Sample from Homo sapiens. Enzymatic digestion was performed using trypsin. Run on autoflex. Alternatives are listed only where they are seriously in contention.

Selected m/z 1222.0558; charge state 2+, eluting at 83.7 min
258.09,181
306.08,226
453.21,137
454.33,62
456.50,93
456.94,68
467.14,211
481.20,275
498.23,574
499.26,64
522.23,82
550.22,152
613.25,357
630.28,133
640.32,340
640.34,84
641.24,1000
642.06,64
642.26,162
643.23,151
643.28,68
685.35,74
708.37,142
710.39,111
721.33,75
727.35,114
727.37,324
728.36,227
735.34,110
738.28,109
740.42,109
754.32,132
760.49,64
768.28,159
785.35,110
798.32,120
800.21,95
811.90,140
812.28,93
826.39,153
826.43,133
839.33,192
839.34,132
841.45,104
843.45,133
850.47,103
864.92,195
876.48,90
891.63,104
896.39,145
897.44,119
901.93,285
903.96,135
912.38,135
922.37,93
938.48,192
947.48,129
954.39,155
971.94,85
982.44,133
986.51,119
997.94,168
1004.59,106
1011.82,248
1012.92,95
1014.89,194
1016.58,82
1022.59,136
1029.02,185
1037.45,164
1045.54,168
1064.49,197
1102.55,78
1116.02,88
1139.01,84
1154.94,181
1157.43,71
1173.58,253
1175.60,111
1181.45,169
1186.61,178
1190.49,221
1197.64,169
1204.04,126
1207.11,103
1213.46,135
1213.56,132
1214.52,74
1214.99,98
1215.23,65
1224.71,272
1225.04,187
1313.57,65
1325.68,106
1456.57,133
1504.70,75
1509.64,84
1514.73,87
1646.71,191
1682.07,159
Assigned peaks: 640.32: y5+; 727.37: y6+; 1102.55: y9+; 1173.58: y10+; 901.93: y16++; 481.20: b4+; 641.24: b5+; 738.28: b6+; 839.34: b7+; 1157.43: b10+; 1456.57: b13+; 1325.68: y12-H2O+; 922.37: b8-H2O+; 453.21: a4+; 613.25: a5+
Rank 1: (+26)-FGSYC(cam)PTTC(cam)GIADFLSTYQTK
Certainty: 0.90
Theoretical neutral mass: 2442.0872 Da; Precursor mass error: +4.0 ppm; Matched intensity: 24%; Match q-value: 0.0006; Taxon: Homo sapiens; Neutral mass: 2442.097 Da; Stretches of unproven order: F1-Y4, T8-G10, F14-L15, T17-K21